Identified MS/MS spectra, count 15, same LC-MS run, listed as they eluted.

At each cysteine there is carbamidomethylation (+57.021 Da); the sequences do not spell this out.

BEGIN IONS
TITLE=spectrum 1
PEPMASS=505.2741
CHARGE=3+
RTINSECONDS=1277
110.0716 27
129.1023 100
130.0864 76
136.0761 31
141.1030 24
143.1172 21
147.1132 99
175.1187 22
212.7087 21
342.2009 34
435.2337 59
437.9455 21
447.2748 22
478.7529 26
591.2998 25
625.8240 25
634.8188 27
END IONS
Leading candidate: RGVRVDADSPQSVK, probability 90%
Modified residues: none; Theoretical neutral mass: 1512.8009 Da; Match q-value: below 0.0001
Annotated peaks:
  147.1132 y1
  342.2009 b6 2+
  435.2337 b8 2+
  478.7529 b9 2+
  591.2998 b11 2+
  634.8188 b12 2+
  129.1023 y1-H2O
  130.0864 y1-NH3
  625.8240 b12-H2O 2+

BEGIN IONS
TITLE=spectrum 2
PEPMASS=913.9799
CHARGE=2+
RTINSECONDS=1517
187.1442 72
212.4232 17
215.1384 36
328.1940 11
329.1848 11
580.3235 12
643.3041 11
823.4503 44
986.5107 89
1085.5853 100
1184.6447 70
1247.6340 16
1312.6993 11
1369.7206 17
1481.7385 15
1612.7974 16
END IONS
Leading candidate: TIENGQVVYSRPHQAK, probability 99%
Modified residues: none; Theoretical neutral mass: 1825.9435 Da; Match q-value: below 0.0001; Protein: 50S ribosomal protein L32 (rpmF, A0ACD4B1I9)
Annotated peaks:
  580.3235 y5
  823.4503 y7
  986.5107 y8
  1085.5853 y9
  1184.6447 y10
  1312.6993 y11
  1369.7206 y12
  1612.7974 y14
  215.1384 b2
  643.3041 b6
  1247.6340 b11
  1481.7385 b13
  328.1940 y3-H2O
  329.1848 y3-NH3
  187.1442 a2

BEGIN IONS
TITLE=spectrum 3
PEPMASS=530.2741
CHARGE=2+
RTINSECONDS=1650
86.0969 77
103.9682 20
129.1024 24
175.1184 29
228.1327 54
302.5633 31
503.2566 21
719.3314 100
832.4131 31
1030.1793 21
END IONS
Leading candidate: AGVLTDEQAR, probability 90%
Modified residues: none; Theoretical neutral mass: 1058.5356 Da; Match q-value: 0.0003
Annotated peaks:
  175.1184 y1
  503.2566 y4
  719.3314 y6
  832.4131 y7
  228.1327 b3
  86.0969 Imm-L/I

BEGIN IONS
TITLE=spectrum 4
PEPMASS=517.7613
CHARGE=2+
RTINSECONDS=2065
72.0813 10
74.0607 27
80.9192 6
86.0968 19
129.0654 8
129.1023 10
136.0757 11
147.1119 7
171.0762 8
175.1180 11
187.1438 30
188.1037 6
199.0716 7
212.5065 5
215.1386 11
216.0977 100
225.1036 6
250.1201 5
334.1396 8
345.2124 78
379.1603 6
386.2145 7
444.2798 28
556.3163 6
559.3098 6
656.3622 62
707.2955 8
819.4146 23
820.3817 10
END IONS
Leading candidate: TNYPDVPTK, probability 99%
Modified residues: none; Theoretical neutral mass: 1033.5080 Da; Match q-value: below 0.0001
Annotated peaks:
  147.1119 y1
  345.2124 y3
  444.2798 y4
  559.3098 y5
  656.3622 y6
  819.4146 y7
  216.0977 b2
  379.1603 b3
  129.1023 y1-H2O
  199.0716 b2-NH3
  74.0607 a1
  188.1037 a2
  72.0813 Imm-V
  136.0757 Imm-Y

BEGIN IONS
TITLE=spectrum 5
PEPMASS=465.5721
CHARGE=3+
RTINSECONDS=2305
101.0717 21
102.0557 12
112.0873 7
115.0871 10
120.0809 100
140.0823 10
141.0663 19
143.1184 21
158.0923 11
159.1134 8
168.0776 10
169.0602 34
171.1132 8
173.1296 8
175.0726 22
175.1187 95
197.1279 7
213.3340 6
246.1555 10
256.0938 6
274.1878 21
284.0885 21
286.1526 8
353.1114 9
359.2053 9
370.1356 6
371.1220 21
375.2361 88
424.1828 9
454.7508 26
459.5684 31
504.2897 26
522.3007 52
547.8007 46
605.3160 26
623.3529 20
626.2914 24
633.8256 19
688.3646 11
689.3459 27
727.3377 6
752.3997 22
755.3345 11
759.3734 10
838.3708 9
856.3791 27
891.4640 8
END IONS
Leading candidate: QGDSVRETFTVR, probability 99%
Modified residues: none; Theoretical neutral mass: 1393.6950 Da; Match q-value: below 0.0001; Protein: Large ribosomal subunit protein bL19 (rplS, A0A4Y4B2M0)
Annotated peaks:
  175.1187 y1
  274.1878 y2
  375.2361 y3
  522.3007 y4
  623.3529 y5
  752.3997 y6
  454.7508 y7 2+
  504.2897 y8 2+
  547.8007 y9 2+
  605.3160 y10 2+
  633.8256 y11 2+
  891.4640 y7-NH3
  168.0776 b2-H2O
  169.0602 b2-NH3
  284.0885 b3-NH3
  370.1356 b4-H2O
  371.1220 b4-NH3
  626.2914 b6-NH3
  755.3345 b7-NH3
  856.3791 b8-NH3
  101.0717 a1
  158.0923 a2
  459.5684 precursor-H2O 3+
  286.1526 internal RE
  102.0557 Imm-E
  112.0873 Imm-R-NH3
  120.0809 Imm-F

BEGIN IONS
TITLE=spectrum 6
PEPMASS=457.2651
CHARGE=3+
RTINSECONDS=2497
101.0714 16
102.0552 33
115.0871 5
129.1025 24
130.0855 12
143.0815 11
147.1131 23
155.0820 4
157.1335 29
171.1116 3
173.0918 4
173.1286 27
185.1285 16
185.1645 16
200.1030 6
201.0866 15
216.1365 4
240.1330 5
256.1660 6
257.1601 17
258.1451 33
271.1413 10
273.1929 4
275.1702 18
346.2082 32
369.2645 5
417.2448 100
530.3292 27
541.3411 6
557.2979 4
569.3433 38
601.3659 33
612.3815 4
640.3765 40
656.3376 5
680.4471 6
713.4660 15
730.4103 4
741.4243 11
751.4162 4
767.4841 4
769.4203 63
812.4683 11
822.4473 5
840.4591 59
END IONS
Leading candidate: LVRAEAEAIAAQK, probability 99%
Modified residues: none; Theoretical neutral mass: 1368.7725 Da; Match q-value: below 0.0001; Protein: Small ribosomal subunit protein uS5 (rpsE, A0A4Y4B1K9)
Annotated peaks:
  147.1131 y1
  275.1702 y2
  346.2082 y3
  417.2448 y4
  530.3292 y5
  601.3659 y6
  730.4103 y7
  369.2645 b3
  569.3433 b5
  640.3765 b6
  769.4203 b7
  840.4591 b8
  129.1025 y1-H2O
  130.0855 y1-NH3
  257.1601 y2-H2O
  258.1451 y2-NH3
  751.4162 b7-H2O
  822.4473 b8-H2O
  185.1645 a2
  612.3815 a6
  741.4243 a7
  115.0871 internal AA-CO
  143.0815 internal AA
  157.1335 internal AI-CO
  173.0918 internal AE-CO
  185.1285 internal AI
  200.1030 internal AQ
  201.0866 internal AE
  256.1660 internal AIA
  271.1413 internal AAQ
  101.0714 Imm-Q
  102.0552 Imm-E

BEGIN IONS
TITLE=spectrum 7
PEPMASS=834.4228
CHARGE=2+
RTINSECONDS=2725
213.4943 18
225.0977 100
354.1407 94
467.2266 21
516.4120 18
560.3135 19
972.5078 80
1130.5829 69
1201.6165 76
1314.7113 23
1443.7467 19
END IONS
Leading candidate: SHEIAGTPTVDINGTR, probability 90%
Modified residues: none; Theoretical neutral mass: 1666.8275 Da; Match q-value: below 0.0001
Annotated peaks:
  560.3135 y5
  972.5078 y9
  1130.5829 y11
  1201.6165 y12
  1314.7113 y13
  1443.7467 y14
  225.0977 b2
  354.1407 b3
  467.2266 b4

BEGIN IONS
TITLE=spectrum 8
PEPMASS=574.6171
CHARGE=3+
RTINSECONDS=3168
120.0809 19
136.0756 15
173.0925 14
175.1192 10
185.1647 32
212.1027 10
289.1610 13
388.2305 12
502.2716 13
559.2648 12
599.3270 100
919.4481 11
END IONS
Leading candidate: EAGYRVFNADPNVGGR, probability 90%
Modified residues: none; Theoretical neutral mass: 1720.8281 Da; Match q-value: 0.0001
Annotated peaks:
  175.1192 y1
  289.1610 y3
  388.2305 y4
  502.2716 y5
  599.3270 y6
  559.2648 b5-H2O
  919.4481 b8-H2O
  173.0925 a2
  212.1027 internal PN
  120.0809 Imm-F
  136.0756 Imm-Y

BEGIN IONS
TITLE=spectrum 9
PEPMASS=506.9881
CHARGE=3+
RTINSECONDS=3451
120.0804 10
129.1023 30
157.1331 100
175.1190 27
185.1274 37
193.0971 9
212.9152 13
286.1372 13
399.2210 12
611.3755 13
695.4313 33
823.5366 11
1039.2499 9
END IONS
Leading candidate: AILGLDIKGHVVKR, probability 90%
Modified residues: none; Theoretical neutral mass: 1517.9406 Da; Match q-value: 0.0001
Annotated peaks:
  175.1190 y1
  695.4313 y6
  611.3755 y11 2+
  185.1274 b2
  157.1331 a2
  286.1372 internal GLD
  399.2210 internal LGLD

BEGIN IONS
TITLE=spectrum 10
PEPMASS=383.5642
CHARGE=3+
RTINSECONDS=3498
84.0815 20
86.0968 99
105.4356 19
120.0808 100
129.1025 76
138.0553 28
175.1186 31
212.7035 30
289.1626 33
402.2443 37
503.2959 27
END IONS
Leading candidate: IKVGTFTLNR, probability 90%
Modified residues: none; Theoretical neutral mass: 1147.6713 Da; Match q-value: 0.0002; Protein: Catalase (NMQ05_17620, A0ACD4B5A3)
Annotated peaks:
  175.1186 y1
  289.1626 y2
  402.2443 y3
  503.2959 y4
  84.0815 Imm-K-NH3
  86.0968 Imm-L/I
  120.0808 Imm-F

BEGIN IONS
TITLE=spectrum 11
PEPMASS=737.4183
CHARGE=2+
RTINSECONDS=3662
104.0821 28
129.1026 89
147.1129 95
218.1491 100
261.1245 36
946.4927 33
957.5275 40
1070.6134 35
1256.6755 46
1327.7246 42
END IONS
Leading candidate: TVRELTSLGLGEAK, probability 90%
Modified residues: none; Theoretical neutral mass: 1472.8199 Da; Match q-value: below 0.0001; Protein: 50S ribosomal protein L7/L12 (rplL, A0ACD4B4M9)
Annotated peaks:
  147.1129 y1
  218.1491 y2
  957.5275 b9
  1070.6134 b10
  1256.6755 b12
  1327.7246 b13
  129.1026 y1-H2O

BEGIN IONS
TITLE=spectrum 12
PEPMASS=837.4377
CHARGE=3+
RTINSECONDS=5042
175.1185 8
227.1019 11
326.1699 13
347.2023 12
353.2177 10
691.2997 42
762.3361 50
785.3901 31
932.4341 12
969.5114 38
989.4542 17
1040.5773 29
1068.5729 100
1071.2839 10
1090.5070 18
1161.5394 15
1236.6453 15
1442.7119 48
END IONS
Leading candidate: RGDLNSAAIAVPAIATGGIAGGDDATR, probability 90%
Modified residues: none; Theoretical neutral mass: 2509.2885 Da; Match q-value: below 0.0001
Annotated peaks:
  175.1185 y1
  347.2023 y3
  691.2997 y7
  762.3361 y8
  932.4341 y10
  989.4542 y11
  1090.5070 y12
  1161.5394 y13
  1442.7119 y16
  785.3901 b8
  969.5114 b10
  1068.5729 b11
  1236.6453 b13
  1040.5773 a11
  353.2177 internal PAIA

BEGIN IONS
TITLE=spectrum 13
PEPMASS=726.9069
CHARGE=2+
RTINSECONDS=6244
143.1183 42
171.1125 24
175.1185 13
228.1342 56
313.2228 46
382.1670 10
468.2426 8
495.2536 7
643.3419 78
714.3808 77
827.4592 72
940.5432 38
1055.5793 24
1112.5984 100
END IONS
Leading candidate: LGGIGDLLAPEIER, probability 99%
Modified residues: none; Theoretical neutral mass: 1451.7984 Da; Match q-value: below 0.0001; Protein: 6-phosphofructokinase (NMQ05_10515, A0ACD4B289)
Annotated peaks:
  175.1185 y1
  643.3419 y5
  714.3808 y6
  827.4592 y7
  940.5432 y8
  1055.5793 y9
  1112.5984 y10
  171.1125 b2
  228.1342 b3
  495.2536 b6-H2O
  143.1183 a2

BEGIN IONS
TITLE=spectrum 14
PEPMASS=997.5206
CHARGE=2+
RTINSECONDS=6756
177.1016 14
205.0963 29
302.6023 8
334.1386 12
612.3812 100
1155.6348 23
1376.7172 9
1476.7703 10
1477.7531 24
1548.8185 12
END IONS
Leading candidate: GFELATGYSELVDPVIQR, probability 90%
Modified residues: none; Theoretical neutral mass: 1993.0157 Da; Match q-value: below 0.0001
Annotated peaks:
  612.3812 y5
  1155.6348 y10
  1476.7703 y13
  205.0963 b2
  334.1386 b3
  177.1016 a2

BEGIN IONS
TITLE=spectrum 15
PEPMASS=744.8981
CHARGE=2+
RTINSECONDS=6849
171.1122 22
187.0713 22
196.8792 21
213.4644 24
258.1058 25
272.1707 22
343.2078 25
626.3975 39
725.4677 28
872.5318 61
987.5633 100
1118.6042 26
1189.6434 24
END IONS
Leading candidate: IGEAMDFVLAVAPR, probability 99%
Modified residues: none; Theoretical neutral mass: 1487.7806 Da; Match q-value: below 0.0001
Annotated peaks:
  272.1707 y2
  343.2078 y3
  626.3975 y6
  725.4677 y7
  872.5318 y8
  987.5633 y9
  1118.6042 y10
  1189.6434 y11
  171.1122 b2
  187.0713 internal GE
  258.1058 internal GEA

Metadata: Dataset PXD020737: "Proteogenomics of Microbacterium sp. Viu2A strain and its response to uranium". This sample is of Microbacterium sp. origin. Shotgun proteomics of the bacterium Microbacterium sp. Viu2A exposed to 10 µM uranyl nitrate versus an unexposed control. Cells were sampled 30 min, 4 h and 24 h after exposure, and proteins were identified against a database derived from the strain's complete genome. The peptides come from proteins digested with trypsin. Instrument for these spectra: Q Exactive HF.